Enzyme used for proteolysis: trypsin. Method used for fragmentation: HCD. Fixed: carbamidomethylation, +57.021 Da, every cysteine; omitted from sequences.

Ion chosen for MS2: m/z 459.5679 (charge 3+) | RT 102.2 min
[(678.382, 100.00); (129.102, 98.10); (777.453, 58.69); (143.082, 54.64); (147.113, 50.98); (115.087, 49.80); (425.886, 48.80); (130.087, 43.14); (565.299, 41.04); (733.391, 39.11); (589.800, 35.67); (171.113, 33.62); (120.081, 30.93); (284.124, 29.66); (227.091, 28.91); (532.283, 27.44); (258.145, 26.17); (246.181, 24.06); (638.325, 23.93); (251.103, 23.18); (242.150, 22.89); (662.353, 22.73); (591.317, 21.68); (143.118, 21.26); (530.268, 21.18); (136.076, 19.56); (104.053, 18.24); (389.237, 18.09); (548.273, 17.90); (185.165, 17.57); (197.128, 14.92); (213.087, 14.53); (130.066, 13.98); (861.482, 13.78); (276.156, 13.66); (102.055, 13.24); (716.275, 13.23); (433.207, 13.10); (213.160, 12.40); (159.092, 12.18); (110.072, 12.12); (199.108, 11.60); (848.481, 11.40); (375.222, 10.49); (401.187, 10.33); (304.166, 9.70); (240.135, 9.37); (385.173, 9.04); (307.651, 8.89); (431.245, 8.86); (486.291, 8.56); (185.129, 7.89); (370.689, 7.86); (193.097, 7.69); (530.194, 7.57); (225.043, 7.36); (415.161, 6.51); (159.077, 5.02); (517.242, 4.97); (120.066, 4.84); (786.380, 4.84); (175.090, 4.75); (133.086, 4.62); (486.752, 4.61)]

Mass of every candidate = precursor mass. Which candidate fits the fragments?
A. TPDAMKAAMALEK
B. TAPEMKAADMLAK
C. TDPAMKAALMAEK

TPDAMKAAMALEK, candidate A.

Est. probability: 99%
Labelled peaks:
  129.102 y1-H2O
  147.113 y1
  425.886 y12+++
  130.087 y1-NH3
  733.391 y7
  589.800 y11++
  171.113 a2
  284.124 int PDA
  532.283 y10++
  258.145 y2-H2O
  638.325 y12++
  662.353 y6
  591.317 y5
  104.053 M immonium
  389.237 y3
  130.066 y2-NH3++
  861.482 y8
  276.156 y2
  102.055 E immonium
  199.108 b2
  385.173 b4
  431.245 y8++
  415.161 int PDAM
  786.380 b8